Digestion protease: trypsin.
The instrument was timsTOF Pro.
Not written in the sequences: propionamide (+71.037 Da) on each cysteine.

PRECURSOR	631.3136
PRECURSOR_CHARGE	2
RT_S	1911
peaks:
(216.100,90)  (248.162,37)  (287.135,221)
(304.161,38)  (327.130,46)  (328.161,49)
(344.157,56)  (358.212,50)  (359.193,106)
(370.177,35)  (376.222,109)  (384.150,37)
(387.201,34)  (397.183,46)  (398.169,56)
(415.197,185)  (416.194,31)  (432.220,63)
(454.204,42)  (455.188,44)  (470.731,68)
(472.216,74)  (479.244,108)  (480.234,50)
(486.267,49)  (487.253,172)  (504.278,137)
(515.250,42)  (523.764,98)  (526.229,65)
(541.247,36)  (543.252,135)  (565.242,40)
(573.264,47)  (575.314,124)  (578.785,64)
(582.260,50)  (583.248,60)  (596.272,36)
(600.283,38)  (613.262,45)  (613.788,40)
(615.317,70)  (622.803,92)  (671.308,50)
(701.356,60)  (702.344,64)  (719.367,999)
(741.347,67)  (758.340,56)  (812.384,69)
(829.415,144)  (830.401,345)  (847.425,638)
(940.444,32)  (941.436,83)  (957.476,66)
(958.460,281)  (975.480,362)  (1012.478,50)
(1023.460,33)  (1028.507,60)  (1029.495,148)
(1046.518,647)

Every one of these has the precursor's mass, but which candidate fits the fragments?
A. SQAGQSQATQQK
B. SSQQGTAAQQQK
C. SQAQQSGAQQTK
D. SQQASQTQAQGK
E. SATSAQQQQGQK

C, namely SQAQQSGAQQTK.

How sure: confident
Fragment annotation:
mz,ion
216.100,b2+
248.162,y2+
287.135,b3+
328.161,QAQ internal
344.157,QQS internal
358.212,y3-H2O+
359.193,y3-NH3+
376.222,y3+
387.201,a4+
397.183,b4-H2O+
398.169,b4-NH3+
415.197,b4+
479.244,y9-H2O++
486.267,y4-H2O+
487.253,y4-NH3+
504.278,y4+
515.250,y10-NH3++
523.764,y10++
526.229,b5-NH3+
543.252,b5+
575.314,y5+
578.785,y11-H2O++
613.262,b6-NH3+
615.317,y6-NH3+
622.803,prec-NH3++
701.356,y7-H2O+
702.344,y7-NH3+
719.367,y7+
758.340,b8+
829.415,y8-H2O+
830.401,y8-NH3+
847.425,y8+
957.476,y9-H2O+
958.460,y9-NH3+
975.480,y9+
1028.507,y10-H2O+
1029.495,y10-NH3+
1046.518,y10+